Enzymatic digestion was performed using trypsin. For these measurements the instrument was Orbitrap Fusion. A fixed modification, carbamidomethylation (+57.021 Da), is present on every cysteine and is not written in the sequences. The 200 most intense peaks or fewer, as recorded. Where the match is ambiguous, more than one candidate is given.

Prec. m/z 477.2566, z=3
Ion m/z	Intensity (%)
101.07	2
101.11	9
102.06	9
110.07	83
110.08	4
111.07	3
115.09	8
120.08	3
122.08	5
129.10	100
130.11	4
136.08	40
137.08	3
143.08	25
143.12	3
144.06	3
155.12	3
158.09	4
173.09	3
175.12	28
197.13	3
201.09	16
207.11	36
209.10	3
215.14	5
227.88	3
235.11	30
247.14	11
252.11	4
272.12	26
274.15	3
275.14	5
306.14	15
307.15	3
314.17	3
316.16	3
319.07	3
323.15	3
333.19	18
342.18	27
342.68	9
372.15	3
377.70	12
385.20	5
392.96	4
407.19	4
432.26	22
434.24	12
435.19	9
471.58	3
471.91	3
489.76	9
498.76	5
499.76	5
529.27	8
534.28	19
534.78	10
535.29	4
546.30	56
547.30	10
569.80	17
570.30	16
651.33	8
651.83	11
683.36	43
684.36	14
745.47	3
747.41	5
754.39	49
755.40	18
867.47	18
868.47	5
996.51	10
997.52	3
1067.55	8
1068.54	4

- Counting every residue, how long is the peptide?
  Residues: 13.

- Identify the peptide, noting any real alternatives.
  KYAAEIAHNVSAR
Probability: 0.99

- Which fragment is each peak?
  101.11 a1
102.06 immonium E
110.07 immonium H
111.07 immonium H+i
115.09 internal AA-CO
136.08 immonium Y
137.08 immonium Y+i
143.08 internal AA
158.09 y1-NH3
173.09 internal AE-CO
175.12 y1
201.09 internal AE
207.11 internal YA-CO
209.10 internal AH
235.11 internal YA
252.11 internal HN
272.12 internal AAE
274.15 b2-H2O
275.14 b2-NH3
306.14 internal YAA
307.15 internal YAA+i
314.17 internal AEI
316.16 y3-NH3
323.15 internal AHN
333.19 y3
342.18 y6²⁺
342.68 y6²⁺+i
377.70 y7²⁺
385.20 internal AAEI
432.26 y4
434.24 b4
435.19 internal YAAE
471.58 parent-NH3³⁺
471.91 parent-NH3³⁺+i
489.76 y9-H2O²⁺
498.76 y9²⁺
499.76 b9²⁺
529.27 y5-NH3
534.28 y10²⁺
534.78 y10²⁺+i
546.30 y5
547.30 y5+i
569.80 y11²⁺
570.30 y11²⁺+i
651.33 y12²⁺
651.83 y12²⁺+i
683.36 y6
684.36 y6+i
747.41 b7
754.39 y7
755.40 y7+i
867.47 y8
868.47 y8+i
996.51 y9
1067.55 y10
1068.54 y10+i

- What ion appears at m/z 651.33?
  The peak at m/z 651.33 is assigned to y12²⁺, which represents the last 12 residues (YAAEIAHNVSAR), charge 2+.